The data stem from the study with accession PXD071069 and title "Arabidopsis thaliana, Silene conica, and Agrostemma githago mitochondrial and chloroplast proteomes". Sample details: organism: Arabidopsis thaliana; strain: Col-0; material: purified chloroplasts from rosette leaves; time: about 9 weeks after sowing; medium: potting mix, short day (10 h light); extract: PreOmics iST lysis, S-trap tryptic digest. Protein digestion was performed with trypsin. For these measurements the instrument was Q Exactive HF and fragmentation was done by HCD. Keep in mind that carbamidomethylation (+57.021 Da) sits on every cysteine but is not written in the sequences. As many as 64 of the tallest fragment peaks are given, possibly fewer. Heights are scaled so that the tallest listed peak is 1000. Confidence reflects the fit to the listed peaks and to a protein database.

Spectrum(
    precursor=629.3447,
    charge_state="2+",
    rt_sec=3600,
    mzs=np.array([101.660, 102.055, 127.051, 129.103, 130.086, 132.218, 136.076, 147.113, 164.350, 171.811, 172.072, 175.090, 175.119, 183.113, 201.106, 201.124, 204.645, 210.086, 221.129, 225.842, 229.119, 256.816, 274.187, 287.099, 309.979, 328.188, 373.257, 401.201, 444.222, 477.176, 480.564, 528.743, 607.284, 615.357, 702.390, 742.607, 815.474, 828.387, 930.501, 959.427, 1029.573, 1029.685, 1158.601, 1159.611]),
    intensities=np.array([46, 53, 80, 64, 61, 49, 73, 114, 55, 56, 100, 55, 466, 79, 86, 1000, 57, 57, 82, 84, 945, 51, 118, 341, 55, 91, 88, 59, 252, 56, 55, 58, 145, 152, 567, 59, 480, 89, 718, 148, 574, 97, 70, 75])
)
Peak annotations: 175.119 (y1); 274.187 (y2); 373.257 (y3); 615.357 (y5); 702.390 (y6); 815.474 (y7); 930.501 (y8); 1029.573 (y9); 229.119 (b2); 328.188 (b3); 201.124 (a2); 102.055 (imm. E)
Ranked matches:
  VEVDLSNQVVR: near certain, 99%
Elemental formula: C53H92N16O19; Intensity explained: 65%; Bond coverage: 8 of 10; Precursor neutral mass: 1256.675 Da; Residues the ladder does not order: V1-E2, N7-Q8